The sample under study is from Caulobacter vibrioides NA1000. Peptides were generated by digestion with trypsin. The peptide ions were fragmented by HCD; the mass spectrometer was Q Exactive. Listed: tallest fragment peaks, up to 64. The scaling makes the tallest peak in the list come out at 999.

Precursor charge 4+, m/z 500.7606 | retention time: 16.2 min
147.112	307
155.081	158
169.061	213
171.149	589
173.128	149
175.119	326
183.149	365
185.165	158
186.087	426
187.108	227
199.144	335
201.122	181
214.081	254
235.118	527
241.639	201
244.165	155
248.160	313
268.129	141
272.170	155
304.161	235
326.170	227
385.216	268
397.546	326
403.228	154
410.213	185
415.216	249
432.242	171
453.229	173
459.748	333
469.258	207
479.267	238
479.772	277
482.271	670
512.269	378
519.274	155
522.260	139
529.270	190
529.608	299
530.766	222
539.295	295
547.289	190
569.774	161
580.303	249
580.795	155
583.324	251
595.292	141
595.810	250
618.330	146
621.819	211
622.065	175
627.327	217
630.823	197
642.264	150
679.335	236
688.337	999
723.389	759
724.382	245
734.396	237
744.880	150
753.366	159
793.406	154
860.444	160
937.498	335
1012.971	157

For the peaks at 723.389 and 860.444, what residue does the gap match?
Between the peaks lies a gap of 137.055, matching histidine (H), for which the residue mass is 137.059.

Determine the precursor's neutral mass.
Multiplying (m/z − 1.00728) by 4 gives a neutral mass of 1999.013 Da.

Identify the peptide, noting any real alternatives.
VVTDPIDTVEAHPDRHAK (very high)

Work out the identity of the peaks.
{"147.11": "y1", "171.15": "a2", "199.14": "b2", "201.12": "y2-NH3", "326.17": "DPI internal", "415.22": "b4", "512.27": "b5", "522.26": "y9-NH3++", "529.27": "y14+++", "529.61": "y14+++ M+1", "530.77": "y9++", "580.30": "y10++", "621.82": "y11-H2O++", "630.82": "y11++", "679.34": "y12-H2O++", "688.34": "y12++", "723.39": "y6", "744.88": "y13++", "793.41": "y14++", "860.44": "y7"}

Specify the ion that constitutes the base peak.
The peak at m/z 688.337 is y12++: the last 12 residues (DTVEAHPDRHAK), charge 2+.